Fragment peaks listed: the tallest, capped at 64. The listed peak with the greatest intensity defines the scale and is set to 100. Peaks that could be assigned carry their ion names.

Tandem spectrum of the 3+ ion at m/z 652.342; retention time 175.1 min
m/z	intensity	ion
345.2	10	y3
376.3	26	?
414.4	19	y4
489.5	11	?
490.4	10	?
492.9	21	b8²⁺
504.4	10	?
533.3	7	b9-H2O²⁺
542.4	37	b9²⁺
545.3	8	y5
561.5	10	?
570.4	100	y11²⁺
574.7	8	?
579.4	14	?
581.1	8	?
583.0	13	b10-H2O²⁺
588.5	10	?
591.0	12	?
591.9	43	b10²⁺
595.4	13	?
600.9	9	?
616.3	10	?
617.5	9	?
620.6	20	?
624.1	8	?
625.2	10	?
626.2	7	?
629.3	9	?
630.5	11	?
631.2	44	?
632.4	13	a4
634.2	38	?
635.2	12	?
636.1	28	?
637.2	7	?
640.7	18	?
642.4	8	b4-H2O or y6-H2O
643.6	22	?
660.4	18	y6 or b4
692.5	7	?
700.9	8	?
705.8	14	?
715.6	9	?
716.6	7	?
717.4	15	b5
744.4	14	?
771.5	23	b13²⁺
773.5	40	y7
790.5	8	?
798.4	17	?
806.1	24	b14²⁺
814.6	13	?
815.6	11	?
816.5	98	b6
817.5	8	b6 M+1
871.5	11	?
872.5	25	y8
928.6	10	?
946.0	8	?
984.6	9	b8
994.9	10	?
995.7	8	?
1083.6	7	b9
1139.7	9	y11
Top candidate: (tmt)-GDEEGVPAVVIDMS(-h2o)GLR (90%)
PTMs: a TMT 6/10/11-plex tag on the N-terminus and dehydration on S14; Backbone bonds with an ion: 8 of 16; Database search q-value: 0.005; Protein's organism: Homo sapiens; Order not fixed by the main ion series: G1-G5, P7-A8, I11-D12, G15-R17

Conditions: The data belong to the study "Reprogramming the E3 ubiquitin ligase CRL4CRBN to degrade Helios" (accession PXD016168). Biological source: Homo sapiens. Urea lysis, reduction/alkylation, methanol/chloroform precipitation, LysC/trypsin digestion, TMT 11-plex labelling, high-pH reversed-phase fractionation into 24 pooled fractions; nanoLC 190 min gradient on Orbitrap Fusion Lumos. The sample: run type: fraction series; strain: Jurkat; material: cells; health: T-cell acute lymphoblastic leukemia cell line; time: 4 hours; tmt channels: vehicle (DMSO) x3, ALV1 1 µM, ALV2 1 µM; fraction: 17. Digested with trypsin. Peptides were fragmented with CID and the spectra were recorded on Orbitrap Fusion Lumos. Fragment masses are of low resolution, good to about 0.5 m/z.